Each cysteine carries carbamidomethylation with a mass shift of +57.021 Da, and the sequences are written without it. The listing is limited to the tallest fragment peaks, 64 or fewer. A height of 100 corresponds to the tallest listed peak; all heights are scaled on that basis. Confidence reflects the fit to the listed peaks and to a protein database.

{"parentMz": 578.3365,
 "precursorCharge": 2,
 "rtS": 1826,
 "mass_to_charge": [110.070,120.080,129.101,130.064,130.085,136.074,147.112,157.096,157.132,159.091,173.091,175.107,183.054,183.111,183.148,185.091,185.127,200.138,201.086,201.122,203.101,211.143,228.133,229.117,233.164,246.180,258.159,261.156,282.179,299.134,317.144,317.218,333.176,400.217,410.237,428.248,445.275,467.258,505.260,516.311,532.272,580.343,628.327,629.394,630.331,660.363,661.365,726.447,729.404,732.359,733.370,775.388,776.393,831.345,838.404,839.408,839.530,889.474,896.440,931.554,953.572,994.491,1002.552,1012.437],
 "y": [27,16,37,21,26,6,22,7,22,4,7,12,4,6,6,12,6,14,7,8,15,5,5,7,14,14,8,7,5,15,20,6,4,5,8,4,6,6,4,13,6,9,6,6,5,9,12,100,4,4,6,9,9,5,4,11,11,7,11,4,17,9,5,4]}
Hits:
- TTNLPLAQGIK - 0.99
Chemical formula: C51H90N14O16
Precursor mass error: -6.5 ppm
Explained intensity: 49%
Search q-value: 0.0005
Protein match: aldehyde dehydrogenase (NAD(+)) (Fjoh_1225, A5FKL2)
Organism: Flavobacterium johnsoniae
Observed mass: 1154.658 Da
Peptide ends: one end was not made by the enzyme
Order taken from the database: G9-I10
Labelled peaks: y1 (147.112), y3 (317.218), y4 (445.275), y5 (516.311), y6 (629.394), y7 (726.447), y8 (839.530), y9 (953.572), b2 (203.101), b3 (317.144), y1-H2O (129.101), y1-NH3 (130.085), y4-NH3 (428.248), b2-H2O (185.091), b3-H2O (299.134), a2 (175.107), PLA internal (282.179), PLAQ internal (410.237), PLAQG internal (467.258), PLAQGI internal (580.343)

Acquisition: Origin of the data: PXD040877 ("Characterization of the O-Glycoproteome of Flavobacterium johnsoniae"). The origin of the sample is Flavobacterium johnsoniae UW101. Recorded for this sample: strain: UW101; material: soluble fraction; extract: SDS-PAGE gel bands, trypsin digest. Protease used: trypsin. Instrument | Orbitrap Fusion Lumos.